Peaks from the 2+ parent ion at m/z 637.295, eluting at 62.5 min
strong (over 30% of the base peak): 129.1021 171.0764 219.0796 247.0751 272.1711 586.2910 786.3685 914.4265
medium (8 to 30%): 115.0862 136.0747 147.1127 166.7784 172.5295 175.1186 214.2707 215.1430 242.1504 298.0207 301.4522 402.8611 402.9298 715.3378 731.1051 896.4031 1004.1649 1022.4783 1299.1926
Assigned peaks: 175.1186 = y1 +R, 272.1711 = y2 +P, 586.2910 = y5 +GQE, 715.3378 = y6 +E, 786.3685 = y7 +A, 914.4265 = y8 +Q, 247.0751 = b2 +DM, 219.0796 = a2, 242.1504 = int(LQ)
Peptide candidates:
* DMLQAEGQEPR, probability 99%
Chemical formula: C51H84N16O20S
Calculated monoisotopic mass: 1272.5769 Da
Intensity explained: 54%
Bonds covered: 7 of 10
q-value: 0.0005

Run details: The material is from Sus scrofa domesticus. The proteins underwent trypsin digestion. Acquisition: HCD on Q Exactive HF.